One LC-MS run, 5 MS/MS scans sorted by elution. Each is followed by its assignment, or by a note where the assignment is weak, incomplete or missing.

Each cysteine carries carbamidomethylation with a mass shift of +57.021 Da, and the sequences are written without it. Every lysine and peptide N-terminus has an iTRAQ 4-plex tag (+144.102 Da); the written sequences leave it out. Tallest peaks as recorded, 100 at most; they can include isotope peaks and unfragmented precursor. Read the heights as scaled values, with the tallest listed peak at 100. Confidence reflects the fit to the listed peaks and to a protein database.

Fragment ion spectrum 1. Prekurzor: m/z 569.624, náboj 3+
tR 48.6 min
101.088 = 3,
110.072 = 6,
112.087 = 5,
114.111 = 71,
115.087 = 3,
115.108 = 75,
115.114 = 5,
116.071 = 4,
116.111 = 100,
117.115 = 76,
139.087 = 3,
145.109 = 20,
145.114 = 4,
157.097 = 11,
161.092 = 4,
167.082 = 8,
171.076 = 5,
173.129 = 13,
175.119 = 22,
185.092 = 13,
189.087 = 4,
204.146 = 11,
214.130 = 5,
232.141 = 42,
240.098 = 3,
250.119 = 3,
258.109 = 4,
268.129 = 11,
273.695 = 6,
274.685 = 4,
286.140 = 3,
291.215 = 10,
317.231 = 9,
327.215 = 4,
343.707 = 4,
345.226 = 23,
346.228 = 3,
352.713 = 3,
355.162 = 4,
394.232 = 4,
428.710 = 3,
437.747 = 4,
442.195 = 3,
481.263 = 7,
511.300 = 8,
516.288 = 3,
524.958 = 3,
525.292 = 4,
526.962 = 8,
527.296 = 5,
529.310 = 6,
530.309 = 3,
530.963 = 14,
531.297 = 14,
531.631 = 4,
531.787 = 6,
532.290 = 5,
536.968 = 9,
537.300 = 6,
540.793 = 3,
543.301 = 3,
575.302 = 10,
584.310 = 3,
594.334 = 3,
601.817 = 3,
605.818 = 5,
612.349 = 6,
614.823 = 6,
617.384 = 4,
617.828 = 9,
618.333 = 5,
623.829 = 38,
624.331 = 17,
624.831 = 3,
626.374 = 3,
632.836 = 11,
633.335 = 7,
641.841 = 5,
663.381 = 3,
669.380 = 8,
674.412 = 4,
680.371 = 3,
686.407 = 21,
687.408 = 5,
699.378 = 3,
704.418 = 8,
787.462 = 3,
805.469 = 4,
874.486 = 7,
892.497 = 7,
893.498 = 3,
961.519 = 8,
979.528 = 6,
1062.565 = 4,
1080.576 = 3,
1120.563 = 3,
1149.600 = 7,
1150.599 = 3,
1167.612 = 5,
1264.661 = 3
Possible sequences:
- SLPSTSSTSS[Phospho]TKR: 80%
- SLPSTSSTSST[Phospho]KR: 10%
- SLPSTSSTS[Phospho]STKR: 5%
The peaks do not settle the modification site.
Source protein: Nuclear factor 1 A-type (Nfia, Q02780)
Marked peaks, assuming the first:
m/z 112.09: Imm-R-NH3
m/z 114.11: reporter ion
m/z 115.11: reporter ion
m/z 115.11: reporter ion
m/z 116.11: reporter ion
m/z 117.12: reporter ion
m/z 145.11: whole tag
m/z 175.12: y1
m/z 204.15: a1
m/z 232.14: b1
m/z 268.13: internal-PST-H2O
m/z 274.69: y3²⁺
m/z 286.14: internal-PST
m/z 317.23: a2
m/z 327.22: b2-H2O
m/z 345.23: b2
m/z 346.23: b2 isotope
m/z 352.71: y5-H3PO4²⁺
m/z 511.30: b4-H2O
m/z 529.31: b4
m/z 530.31: b4 isotope
m/z 536.97: parent-H3PO4³⁺
m/z 537.30: parent-H3PO4³⁺ isotope
m/z 540.79: y9-H3PO4²⁺
m/z 584.31: y10-H3PO4²⁺
m/z 612.35: b5-H2O
m/z 617.38: y4-H3PO4
m/z 632.84: y11-H3PO4²⁺
m/z 633.34: y11-H3PO4²⁺ isotope
m/z 699.38: b6-H2O
m/z 704.42: y5-H3PO4
m/z 805.47: y6-H3PO4
m/z 892.50: y7-H3PO4
m/z 893.50: y7-H3PO4 isotope
m/z 979.53: y8-H3PO4
m/z 1080.58: y9-H3PO4
m/z 1167.61: y10-H3PO4
m/z 1264.66: y11-H3PO4

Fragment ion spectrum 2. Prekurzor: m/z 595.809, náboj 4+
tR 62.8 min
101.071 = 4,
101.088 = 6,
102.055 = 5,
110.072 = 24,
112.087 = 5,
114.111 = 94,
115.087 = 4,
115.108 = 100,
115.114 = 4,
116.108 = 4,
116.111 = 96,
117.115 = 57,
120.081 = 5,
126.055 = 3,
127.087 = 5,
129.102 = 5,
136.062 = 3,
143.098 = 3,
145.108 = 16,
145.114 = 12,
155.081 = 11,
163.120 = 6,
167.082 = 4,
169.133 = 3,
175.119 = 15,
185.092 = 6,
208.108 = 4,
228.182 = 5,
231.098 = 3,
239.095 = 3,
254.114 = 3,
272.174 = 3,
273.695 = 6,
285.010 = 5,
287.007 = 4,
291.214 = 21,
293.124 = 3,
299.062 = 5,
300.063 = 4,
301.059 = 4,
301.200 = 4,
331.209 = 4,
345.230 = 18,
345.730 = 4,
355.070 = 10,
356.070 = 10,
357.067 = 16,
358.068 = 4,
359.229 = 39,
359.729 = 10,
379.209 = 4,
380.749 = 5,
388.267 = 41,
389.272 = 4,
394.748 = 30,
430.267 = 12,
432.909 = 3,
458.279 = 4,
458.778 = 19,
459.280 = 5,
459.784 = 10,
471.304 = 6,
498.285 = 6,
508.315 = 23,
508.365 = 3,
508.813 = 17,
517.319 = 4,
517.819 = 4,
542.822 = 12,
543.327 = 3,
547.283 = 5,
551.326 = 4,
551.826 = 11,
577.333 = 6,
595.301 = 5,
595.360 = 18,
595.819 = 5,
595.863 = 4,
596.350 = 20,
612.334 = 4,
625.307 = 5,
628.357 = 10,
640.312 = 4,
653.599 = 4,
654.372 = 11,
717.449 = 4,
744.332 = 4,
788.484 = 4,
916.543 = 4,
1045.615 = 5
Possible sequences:
- AKTQAAGPS[Phospho]S[Phospho]PPRPPTPK: 45%
- AKTQAAGPS[Phospho]SPPRPPT[Phospho]PK: 25%
- AKTQAAGPSS[Phospho]PPRPPT[Phospho]PK: 20%
The peaks do not settle the modification site.
Source protein: DNA repair protein XRCC1 (Xrcc1, Q60596)
Marked peaks, assuming the first:
m/z 101.07: Imm-Q
m/z 112.09: Imm-R-NH3
m/z 114.11: reporter ion
m/z 115.11: reporter ion
m/z 115.11: reporter ion
m/z 116.11: reporter ion
m/z 116.11: reporter ion
m/z 117.12: reporter ion
m/z 145.11: whole tag
m/z 291.21: y1
m/z 359.23: b4²⁺
m/z 359.73: b4²⁺ isotope
m/z 388.27: y2
m/z 389.27: y2 isotope
m/z 394.75: b5²⁺
m/z 430.27: b6²⁺
m/z 458.78: b7²⁺
m/z 459.28: b7²⁺ isotope
m/z 471.30: y3-H2O
m/z 508.32: y8-H2O²⁺
m/z 508.81: y8-H2O²⁺ isotope
m/z 517.32: y8²⁺
m/z 517.82: y8²⁺ isotope
m/z 551.83: y9-H3PO4²⁺
m/z 625.31: b10-H3PO4²⁺
m/z 717.45: b4
m/z 788.48: b5
m/z 916.54: b7

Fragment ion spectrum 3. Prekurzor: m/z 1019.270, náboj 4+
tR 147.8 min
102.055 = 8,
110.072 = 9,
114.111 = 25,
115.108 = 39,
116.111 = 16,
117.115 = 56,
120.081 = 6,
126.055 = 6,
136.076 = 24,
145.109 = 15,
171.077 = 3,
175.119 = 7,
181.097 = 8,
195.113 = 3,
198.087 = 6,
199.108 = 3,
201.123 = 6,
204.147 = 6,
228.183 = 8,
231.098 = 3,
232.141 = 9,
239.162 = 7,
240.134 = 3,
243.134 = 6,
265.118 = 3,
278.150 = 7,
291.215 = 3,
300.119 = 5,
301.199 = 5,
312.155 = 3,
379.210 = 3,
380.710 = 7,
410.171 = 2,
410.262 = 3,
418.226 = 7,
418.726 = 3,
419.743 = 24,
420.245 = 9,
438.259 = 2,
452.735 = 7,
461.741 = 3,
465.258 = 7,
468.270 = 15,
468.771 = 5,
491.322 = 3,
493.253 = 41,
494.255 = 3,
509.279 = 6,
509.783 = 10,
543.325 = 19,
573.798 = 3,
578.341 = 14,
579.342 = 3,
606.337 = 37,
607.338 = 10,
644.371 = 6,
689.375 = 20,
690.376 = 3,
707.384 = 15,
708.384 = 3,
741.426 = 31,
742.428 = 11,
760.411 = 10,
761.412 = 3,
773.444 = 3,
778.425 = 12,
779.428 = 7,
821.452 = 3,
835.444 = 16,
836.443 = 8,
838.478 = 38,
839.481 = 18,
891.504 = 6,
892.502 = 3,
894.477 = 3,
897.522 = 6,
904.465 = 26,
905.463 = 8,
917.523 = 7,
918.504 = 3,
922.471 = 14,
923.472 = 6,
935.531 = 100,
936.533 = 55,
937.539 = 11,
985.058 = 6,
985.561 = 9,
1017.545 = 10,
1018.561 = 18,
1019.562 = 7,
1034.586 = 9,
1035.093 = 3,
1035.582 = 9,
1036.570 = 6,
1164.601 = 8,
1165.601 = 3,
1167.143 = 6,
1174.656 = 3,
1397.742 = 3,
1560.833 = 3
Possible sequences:
- SFNLTAGSLESTEYTYVHKVQGTGVT[Phospho]PPPTPLGTR: 70%
- SFNLTAGSLESTEYTYVHKVQGT[Phospho]GVTPPPTPLGTR: 25%
The peaks do not settle the modification site.
Source protein: Pyridoxal-dependent decarboxylase domain-containing protein 1 (Pdxdc1, Q99K01)
Marked peaks, assuming the first:
m/z 102.06: Imm-E
m/z 110.07: Imm-H
m/z 114.11: reporter ion
m/z 115.11: reporter ion
m/z 116.11: reporter ion
m/z 117.12: reporter ion
m/z 120.08: Imm-F
m/z 136.08: Imm-Y
m/z 145.11: whole tag
m/z 175.12: y1
m/z 181.10: internal-PT-H2O
m/z 195.11: internal-PP
m/z 199.11: internal-PT
m/z 201.12: internal-SL
m/z 204.15: a1
m/z 231.10: internal-TE
m/z 232.14: b1
m/z 243.13: internal-LE
m/z 265.12: internal-YT
m/z 379.21: b2
m/z 410.26: internal-HK
m/z 419.74: y8²⁺
m/z 420.25: y8²⁺ isotope
m/z 465.26: a3
m/z 468.27: y9²⁺
m/z 468.77: y9²⁺ isotope
m/z 493.25: b3
m/z 494.26: b3 isotope
m/z 509.78: y10-H3PO4²⁺
m/z 543.33: y5
m/z 578.34: a4
m/z 579.34: a4 isotope
m/z 606.34: b4
m/z 607.34: b4 isotope
m/z 644.37: y6
m/z 689.38: b5-H2O
m/z 690.38: b5-H2O isotope
m/z 707.38: b5
m/z 708.38: b5 isotope
m/z 741.43: y7
m/z 742.43: y7 isotope
m/z 760.41: b6-H2O
m/z 761.41: b6-H2O isotope
m/z 778.43: b6
m/z 779.43: b6 isotope
m/z 821.45: y8-NH3
m/z 835.44: b7
m/z 836.44: b7 isotope
m/z 838.48: y8
m/z 839.48: y8 isotope
m/z 894.48: a8
m/z 904.47: b8-H2O
m/z 905.46: b8-H2O isotope
m/z 917.52: y9-H2O
m/z 918.50: y9-NH3
m/z 922.47: b8
m/z 923.47: b8 isotope
m/z 935.53: y9
m/z 936.53: y9 isotope
m/z 937.54: y9 2nd isotope
m/z 985.06: y18-H3PO4²⁺
m/z 985.56: y18-H3PO4²⁺ isotope
m/z 1017.55: b9-H2O
m/z 1034.59: y19-H3PO4²⁺
m/z 1035.09: y19-H3PO4²⁺ isotope
m/z 1164.60: b10
m/z 1165.60: b10 isotope
m/z 1174.66: y12-H3PO4

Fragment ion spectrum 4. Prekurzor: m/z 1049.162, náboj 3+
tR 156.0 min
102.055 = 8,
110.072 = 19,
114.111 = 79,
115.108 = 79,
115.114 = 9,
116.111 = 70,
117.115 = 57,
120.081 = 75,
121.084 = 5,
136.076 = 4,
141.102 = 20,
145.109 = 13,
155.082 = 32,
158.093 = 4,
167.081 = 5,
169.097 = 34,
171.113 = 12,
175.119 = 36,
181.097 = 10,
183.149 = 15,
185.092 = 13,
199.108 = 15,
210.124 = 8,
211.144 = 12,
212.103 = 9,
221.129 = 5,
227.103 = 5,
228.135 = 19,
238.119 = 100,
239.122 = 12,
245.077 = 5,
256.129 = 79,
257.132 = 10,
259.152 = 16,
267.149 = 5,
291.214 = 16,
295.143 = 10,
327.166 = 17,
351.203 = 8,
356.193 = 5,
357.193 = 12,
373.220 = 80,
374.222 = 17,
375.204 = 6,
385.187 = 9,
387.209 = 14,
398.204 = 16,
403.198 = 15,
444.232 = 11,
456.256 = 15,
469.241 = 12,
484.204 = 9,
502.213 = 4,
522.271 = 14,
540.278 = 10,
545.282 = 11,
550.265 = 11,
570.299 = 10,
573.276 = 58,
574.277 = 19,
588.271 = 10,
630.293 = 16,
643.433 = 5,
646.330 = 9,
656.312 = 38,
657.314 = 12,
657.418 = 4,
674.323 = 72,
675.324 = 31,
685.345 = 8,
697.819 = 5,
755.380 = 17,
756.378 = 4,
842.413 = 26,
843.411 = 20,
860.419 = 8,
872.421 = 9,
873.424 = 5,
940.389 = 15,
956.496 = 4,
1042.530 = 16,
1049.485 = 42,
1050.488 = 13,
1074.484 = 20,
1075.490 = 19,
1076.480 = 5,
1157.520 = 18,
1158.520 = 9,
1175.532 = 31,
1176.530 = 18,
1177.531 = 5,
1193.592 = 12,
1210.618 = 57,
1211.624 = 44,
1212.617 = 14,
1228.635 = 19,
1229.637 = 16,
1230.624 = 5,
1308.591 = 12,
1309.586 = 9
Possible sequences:
- NQGETPTSDTPGTFFLPASLSANNT[Phospho]PTR: 99%
Monoisotopic mass: 3144.4523 Da | Source protein: Cell division cycle protein 23 homolog (Cdc23, Q8BGZ4)
Marked peaks:
m/z 102.06: Imm-E
m/z 114.11: reporter ion
m/z 115.11: reporter ion
m/z 115.11: reporter ion
m/z 116.11: reporter ion
m/z 117.12: reporter ion
m/z 120.08: Imm-F
m/z 121.08: Imm-F isotope
m/z 141.10: internal-PA-CO
m/z 145.11: whole tag
m/z 155.08: internal-PG
m/z 158.09: y1-NH3
m/z 169.10: internal-PA
m/z 171.11: internal-TP-CO
m/z 175.12: y1
m/z 181.10: internal-TP-H2O
m/z 183.15: internal-LP-CO
m/z 199.11: internal-TP
m/z 211.14: internal-LP
m/z 238.12: internal-TPG-H2O
m/z 239.12: internal-TPG-H2O isotope
m/z 256.13: internal-TPG
m/z 257.13: internal-TPG isotope
m/z 259.15: b1
m/z 267.15: internal-FF-CO
m/z 295.14: internal-FF
m/z 356.19: y3-NH3
m/z 373.22: y3
m/z 374.22: y3 isotope
m/z 387.21: b2
m/z 403.20: internal-PGTF
m/z 444.23: b3
m/z 456.26: y4-H3PO4
m/z 502.21: internal-PTSDT
m/z 545.28: a4
m/z 550.27: internal-PGTFF
m/z 570.30: y5-H3PO4
m/z 573.28: b4
m/z 574.28: b4 isotope
m/z 646.33: a5
m/z 656.31: b5-H2O
m/z 657.31: b5-H2O isotope
m/z 674.32: b5
m/z 675.32: b5 isotope
m/z 755.38: y7-H3PO4
m/z 756.38: y7-H3PO4 isotope
m/z 842.41: y8-H3PO4
m/z 843.41: y8-H3PO4 isotope
m/z 872.42: b7
m/z 873.42: b7 isotope
m/z 940.39: y8
m/z 1042.53: y10-H3PO4
m/z 1074.48: b9
m/z 1075.49: b9 isotope
m/z 1157.52: b10-H2O
m/z 1158.52: b10-H2O isotope
m/z 1175.53: b10
m/z 1176.53: b10 isotope
m/z 1177.53: b10 2nd isotope
m/z 1210.62: y12-H3PO4
m/z 1211.62: y12-H3PO4 isotope
m/z 1212.62: y12-H3PO4 2nd isotope
m/z 1308.59: y12
m/z 1309.59: y12 isotope

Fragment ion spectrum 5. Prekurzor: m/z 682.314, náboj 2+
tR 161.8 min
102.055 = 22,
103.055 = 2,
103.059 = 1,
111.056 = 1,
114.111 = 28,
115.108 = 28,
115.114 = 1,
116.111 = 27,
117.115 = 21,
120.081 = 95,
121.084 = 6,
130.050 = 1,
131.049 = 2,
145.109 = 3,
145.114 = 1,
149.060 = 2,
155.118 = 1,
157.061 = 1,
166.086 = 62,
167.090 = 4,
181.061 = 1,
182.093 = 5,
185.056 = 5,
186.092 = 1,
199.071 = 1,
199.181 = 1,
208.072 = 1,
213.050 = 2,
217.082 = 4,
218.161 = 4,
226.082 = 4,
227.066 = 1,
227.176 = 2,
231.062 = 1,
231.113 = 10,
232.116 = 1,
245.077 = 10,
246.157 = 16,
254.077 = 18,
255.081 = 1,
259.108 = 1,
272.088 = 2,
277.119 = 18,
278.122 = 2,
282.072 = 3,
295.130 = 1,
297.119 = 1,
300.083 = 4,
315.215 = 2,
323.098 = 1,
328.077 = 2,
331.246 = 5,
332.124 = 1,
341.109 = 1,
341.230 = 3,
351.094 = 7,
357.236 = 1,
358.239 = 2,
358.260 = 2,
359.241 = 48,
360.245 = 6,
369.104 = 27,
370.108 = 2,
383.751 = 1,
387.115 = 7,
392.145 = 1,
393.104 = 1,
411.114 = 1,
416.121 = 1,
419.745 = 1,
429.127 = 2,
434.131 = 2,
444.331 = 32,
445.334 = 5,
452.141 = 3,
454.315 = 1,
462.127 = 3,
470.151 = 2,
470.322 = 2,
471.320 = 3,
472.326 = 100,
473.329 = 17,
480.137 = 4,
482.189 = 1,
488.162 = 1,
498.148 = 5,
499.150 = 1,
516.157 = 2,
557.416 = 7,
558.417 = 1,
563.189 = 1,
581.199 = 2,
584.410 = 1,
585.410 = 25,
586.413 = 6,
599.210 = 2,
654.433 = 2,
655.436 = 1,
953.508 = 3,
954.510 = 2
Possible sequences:
- TLLLSS[Phospho]DDEF: 50%
- TLLLS[Phospho]SDDEF: 45%
The peaks do not settle the modification site.
Source protein: Transmembrane protein 184B (Tmem184b, Q8BG09)
Marked peaks, assuming the first:
m/z 102.06: Imm-E
m/z 103.06: Imm-E isotope
m/z 114.11: reporter ion
m/z 115.11: reporter ion
m/z 115.11: reporter ion
m/z 116.11: reporter ion
m/z 117.12: reporter ion
m/z 120.08: Imm-F
m/z 121.08: Imm-F isotope
m/z 145.11: whole tag
m/z 166.09: y1
m/z 167.09: y1 isotope
m/z 199.18: internal-LL-CO
m/z 217.08: internal-DE-CO
m/z 218.16: a1
m/z 227.07: internal-DE-H2O
m/z 227.18: internal-LL
m/z 231.06: internal-DD
m/z 245.08: internal-DE
m/z 246.16: b1
m/z 277.12: y2-H2O
m/z 278.12: y2-H2O isotope
m/z 295.13: y2
m/z 331.25: a2
m/z 341.23: b2-H2O
m/z 359.24: b2
m/z 360.25: b2 isotope
m/z 392.15: y3-H2O
m/z 444.33: a3
m/z 445.33: a3 isotope
m/z 454.32: b3-H2O
m/z 472.33: b3
m/z 473.33: b3 isotope
m/z 557.42: a4
m/z 558.42: a4 isotope
m/z 585.41: b4
m/z 586.41: b4 isotope
m/z 654.43: b5-H2O
m/z 655.44: b5-H2O isotope

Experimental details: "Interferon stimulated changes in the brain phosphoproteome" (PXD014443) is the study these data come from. Species: Mus musculus. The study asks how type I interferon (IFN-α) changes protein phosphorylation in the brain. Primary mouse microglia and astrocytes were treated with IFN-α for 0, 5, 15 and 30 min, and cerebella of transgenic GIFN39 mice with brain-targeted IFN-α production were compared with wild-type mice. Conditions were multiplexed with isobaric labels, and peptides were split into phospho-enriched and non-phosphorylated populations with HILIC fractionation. Sample conditions: material: primary astrocytes; extract: singly phosphorylated peptides; fraction: 2. Digestion enzyme: trypsin. Instrument | Q Exactive.